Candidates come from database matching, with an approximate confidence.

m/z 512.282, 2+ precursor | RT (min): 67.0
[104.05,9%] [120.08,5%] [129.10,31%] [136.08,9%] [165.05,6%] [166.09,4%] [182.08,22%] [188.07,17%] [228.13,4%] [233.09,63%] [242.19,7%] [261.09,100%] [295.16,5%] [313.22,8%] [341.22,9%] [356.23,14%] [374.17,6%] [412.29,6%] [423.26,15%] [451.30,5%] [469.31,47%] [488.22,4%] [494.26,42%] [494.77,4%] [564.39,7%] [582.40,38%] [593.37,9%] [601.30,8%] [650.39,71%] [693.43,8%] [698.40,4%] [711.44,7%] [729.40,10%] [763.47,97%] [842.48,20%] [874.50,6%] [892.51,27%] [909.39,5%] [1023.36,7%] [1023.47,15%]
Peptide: MEIGGLKIY
P(correct): 99%
Modified residues: none
Chemical formula: C47H78N10O13S
Theoretical neutral mass: 1022.5471 Da
Peak annotations:
[104.05,9%][immonium M] [120.08,5%][n/a] [129.10,31%][n/a] [136.08,9%][immonium Y] [165.05,6%][n/a] [166.09,4%][n/a] [182.08,22%][y_1] [188.07,17%][n/a] [228.13,4%][int IGG] [233.09,63%][a_2] [242.19,7%][int LK] [261.09,100%][b_2] [295.16,5%][y_2] [313.22,8%][n/a] [341.22,9%][int IGGL] [356.23,14%][int GGLK] [374.17,6%][b_3] [412.29,6%][int GLKI] [423.26,15%][y_3] [451.30,5%][n/a] [469.31,47%][n/a] [488.22,4%][b_5] [494.26,42%][n/a] [494.77,4%][n/a] [564.39,7%][n/a] [582.40,38%][n/a] [593.37,9%][y_5] [601.30,8%][b_6] [650.39,71%][y_6] [693.43,8%][n/a] [698.40,4%][n/a] [711.44,7%][n/a] [729.40,10%][b_7] [763.47,97%][y_7] [842.48,20%][b_8] [874.50,6%][y_8-H2O] [892.51,27%][y_8] [909.39,5%][n/a] [1023.36,7%][n/a] [1023.47,15%][n/a]

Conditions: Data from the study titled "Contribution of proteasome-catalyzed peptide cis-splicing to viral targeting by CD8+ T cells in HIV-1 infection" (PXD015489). Sampled organism(s): Homo sapiens. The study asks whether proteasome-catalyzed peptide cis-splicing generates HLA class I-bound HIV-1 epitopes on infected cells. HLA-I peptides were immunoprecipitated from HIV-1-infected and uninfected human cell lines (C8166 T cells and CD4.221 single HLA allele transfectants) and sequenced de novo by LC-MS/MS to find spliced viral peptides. Conditions of this sample: strain: C8166; material: T cell line cells; treatment: uninfected; extract: HLA class I-bound peptides (W6/32 immunoprecipitation). Data were acquired on peptides that had not been treated with a protease. Spectrometer: Orbitrap Fusion Lumos.